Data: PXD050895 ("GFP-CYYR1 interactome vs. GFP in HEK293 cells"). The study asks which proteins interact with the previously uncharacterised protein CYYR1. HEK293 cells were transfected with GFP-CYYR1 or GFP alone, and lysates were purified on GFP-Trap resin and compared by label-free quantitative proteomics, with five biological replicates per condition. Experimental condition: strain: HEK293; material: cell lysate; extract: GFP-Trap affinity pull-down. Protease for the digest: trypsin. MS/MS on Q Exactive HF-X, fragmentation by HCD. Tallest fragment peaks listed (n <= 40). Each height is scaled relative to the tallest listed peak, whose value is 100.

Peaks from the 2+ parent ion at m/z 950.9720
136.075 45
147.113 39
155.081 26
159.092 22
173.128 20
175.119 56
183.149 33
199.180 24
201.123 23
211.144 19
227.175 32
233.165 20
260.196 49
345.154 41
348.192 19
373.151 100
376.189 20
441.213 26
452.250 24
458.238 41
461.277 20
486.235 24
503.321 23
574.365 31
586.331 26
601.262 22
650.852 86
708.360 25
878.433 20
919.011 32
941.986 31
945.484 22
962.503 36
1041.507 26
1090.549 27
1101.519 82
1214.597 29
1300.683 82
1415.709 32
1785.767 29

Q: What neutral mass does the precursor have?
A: Multiplying (m/z − 1.00728) by 2 gives a neutral mass of 1899.929 Da.

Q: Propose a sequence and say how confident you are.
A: [Gln->pyro-Glu]-QNFIDPLQNLCEKDLK
Estimated confidence: 90%
Other contenders: none

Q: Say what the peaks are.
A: 147.11: y1 | 260.20: y2 | 503.32: y4 | 962.50: y8 | 1090.55: y9 | 1300.68: y11 | 650.85: y11++ | 1415.71: y12 | 708.36: y12++ | 373.15: b3 | 486.24: b4 | 601.26: b5 | 945.48: y8-NH3 | 345.15: a3 | 458.24: a4 | 941.99: precursor-H2O++ | 183.15: internal PL-CO | 211.14: internal PL | 376.19: internal FID

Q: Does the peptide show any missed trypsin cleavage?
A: n = 1; after K13.

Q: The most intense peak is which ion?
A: Ion: b3. m/z: 373.151. Corresponds to the first 3 residues (QNF), charge 1+.